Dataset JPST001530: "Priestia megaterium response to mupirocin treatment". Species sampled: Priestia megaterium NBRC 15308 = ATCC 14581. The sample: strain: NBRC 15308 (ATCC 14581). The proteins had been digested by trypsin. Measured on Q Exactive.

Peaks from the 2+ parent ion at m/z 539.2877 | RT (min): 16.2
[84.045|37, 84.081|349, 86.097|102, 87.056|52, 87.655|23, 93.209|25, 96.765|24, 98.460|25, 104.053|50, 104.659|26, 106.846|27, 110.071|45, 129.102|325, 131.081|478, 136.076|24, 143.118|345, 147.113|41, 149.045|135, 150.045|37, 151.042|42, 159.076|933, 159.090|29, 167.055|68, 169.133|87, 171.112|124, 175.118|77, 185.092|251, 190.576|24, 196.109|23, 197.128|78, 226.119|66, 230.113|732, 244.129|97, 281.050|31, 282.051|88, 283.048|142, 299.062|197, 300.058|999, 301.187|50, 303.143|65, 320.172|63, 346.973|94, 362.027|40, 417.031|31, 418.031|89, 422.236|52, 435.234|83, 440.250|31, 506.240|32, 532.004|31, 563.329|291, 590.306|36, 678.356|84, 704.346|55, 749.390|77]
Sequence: SAAVADYRPK - secure
PTMs: none
Formula: C47H76N14O15
Cleavages seen: 6 of 9
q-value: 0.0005
Measured neutral mass: 1076.561 Da
Residues whose order the peaks leave open: S1-A2, Y7-P9
Marked peaks:
[84.045|37 unassigned, 84.081|349 imm. K-NH3, 86.097|102 unassigned, 87.056|52 unassigned, 87.655|23 unassigned, 93.209|25 unassigned, 96.765|24 unassigned, 98.460|25 unassigned, 104.053|50 unassigned, 104.659|26 unassigned, 106.846|27 unassigned, 110.071|45 unassigned, 129.102|325 y1-H2O, 131.081|478 a2, 136.076|24 imm. Y, 143.118|345 unassigned, 147.113|41 y1, 149.045|135 unassigned, 150.045|37 unassigned, 151.042|42 unassigned, 159.076|933 b2, 159.090|29 unassigned, 167.055|68 unassigned, 169.133|87 unassigned, 171.112|124 unassigned, 175.118|77 unassigned, 185.092|251 unassigned, 190.576|24 unassigned, 196.109|23 unassigned, 197.128|78 unassigned, 226.119|66 unassigned, 230.113|732 b3, 244.129|97 unassigned, 281.050|31 unassigned, 282.051|88 unassigned, 283.048|142 unassigned, 299.062|197 unassigned, 300.058|999 unassigned, 301.187|50 unassigned, 303.143|65 unassigned, 320.172|63 unassigned, 346.973|94 unassigned, 362.027|40 unassigned, 417.031|31 unassigned, 418.031|89 unassigned, 422.236|52 unassigned, 435.234|83 unassigned, 440.250|31 unassigned, 506.240|32 unassigned, 532.004|31 unassigned, 563.329|291 y4, 590.306|36 unassigned, 678.356|84 y5, 704.346|55 unassigned, 749.390|77 y6]